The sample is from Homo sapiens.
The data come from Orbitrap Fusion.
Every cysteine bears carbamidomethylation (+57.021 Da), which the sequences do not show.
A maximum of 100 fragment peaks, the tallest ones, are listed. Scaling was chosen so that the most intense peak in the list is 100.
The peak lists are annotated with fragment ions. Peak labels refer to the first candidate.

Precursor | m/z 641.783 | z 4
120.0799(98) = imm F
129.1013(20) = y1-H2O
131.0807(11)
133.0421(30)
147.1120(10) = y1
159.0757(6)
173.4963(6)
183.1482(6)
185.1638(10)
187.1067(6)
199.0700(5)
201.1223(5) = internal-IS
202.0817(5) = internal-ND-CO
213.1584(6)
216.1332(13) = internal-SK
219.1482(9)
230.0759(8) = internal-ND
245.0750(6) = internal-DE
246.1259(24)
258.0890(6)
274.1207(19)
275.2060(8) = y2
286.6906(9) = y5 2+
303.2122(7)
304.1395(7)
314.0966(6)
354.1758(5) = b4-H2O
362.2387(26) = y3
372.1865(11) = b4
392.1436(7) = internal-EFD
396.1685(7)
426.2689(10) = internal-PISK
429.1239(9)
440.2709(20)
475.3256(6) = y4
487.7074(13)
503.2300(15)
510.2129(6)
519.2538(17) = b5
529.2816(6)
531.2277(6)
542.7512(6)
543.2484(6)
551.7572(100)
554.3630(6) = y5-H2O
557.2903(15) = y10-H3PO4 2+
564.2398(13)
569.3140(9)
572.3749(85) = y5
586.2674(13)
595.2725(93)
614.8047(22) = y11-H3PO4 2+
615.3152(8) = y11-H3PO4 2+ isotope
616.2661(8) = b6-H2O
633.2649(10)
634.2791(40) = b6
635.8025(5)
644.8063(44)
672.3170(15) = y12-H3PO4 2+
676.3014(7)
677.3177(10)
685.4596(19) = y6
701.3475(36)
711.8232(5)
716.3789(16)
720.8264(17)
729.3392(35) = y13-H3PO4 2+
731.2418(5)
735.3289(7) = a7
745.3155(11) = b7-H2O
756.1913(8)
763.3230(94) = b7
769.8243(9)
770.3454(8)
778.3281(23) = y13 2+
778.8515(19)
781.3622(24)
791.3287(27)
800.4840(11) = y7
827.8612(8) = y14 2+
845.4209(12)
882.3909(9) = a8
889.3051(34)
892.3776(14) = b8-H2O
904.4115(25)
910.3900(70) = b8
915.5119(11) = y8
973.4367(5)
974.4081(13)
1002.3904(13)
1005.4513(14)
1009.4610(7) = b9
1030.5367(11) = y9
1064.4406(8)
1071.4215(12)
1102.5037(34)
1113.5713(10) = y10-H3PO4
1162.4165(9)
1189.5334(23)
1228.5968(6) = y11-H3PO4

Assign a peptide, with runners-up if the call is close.
KGGEFDEFVNDDT[+79.9663]DDDLPISKK, probability 0.99

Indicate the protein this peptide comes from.
RNA polymerase-associated protein CTR9 homolog (CTR9, Q6PD62), residues 913 to 934.

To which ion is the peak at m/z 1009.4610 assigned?
At m/z 1009.4610 the ion is b9, which denotes the first 9 residues (KGGEFDEFV), charge 1+.